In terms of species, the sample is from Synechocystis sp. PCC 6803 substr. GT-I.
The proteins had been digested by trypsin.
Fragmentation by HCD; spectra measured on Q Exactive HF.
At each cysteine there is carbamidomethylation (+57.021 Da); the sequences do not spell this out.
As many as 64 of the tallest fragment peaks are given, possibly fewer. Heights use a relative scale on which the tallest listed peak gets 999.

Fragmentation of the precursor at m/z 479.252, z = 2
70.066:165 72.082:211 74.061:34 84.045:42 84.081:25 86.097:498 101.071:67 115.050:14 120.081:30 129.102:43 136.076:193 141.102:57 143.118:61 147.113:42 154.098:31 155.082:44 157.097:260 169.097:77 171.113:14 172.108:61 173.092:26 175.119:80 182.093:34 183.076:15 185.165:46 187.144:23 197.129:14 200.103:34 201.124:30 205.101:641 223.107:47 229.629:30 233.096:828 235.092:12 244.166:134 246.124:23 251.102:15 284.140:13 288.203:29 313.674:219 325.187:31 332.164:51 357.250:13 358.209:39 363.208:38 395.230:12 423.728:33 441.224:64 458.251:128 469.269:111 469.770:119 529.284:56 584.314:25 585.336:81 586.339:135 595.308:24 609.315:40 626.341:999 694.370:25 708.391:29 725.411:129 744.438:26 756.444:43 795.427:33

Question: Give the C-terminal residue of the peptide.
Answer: R (arginine).

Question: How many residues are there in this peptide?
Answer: Its length is 8 residues.

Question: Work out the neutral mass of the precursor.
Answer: By the relation M = (m/z − 1.00728) × 2, M is 956.489 Da.

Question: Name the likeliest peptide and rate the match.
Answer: TMVPAPWR
Conf.: 99%

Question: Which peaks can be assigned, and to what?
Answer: immonium P = 70.066, immonium V = 72.082, a1 = 74.061, internal PA-CO = 141.102, internal PA = 169.097, y1 = 175.119, internal VP = 197.129, a2 = 205.101, b2 = 233.096, internal PW = 284.140, y5++ = 313.674, b3 = 332.164, y6++ = 363.208, y3-NH3 = 441.224, y3 = 458.251, y4 = 529.284, y5-NH3 = 609.315, y5 = 626.341, y6 = 725.411
Looks chimeric with: YSLAEFTK, 2+, precursor 479.75. Ions: y1 = 147.113, b2 = 251.102, y3 = 395.230, y5 = 595.308, y6 = 708.391, y7 = 795.427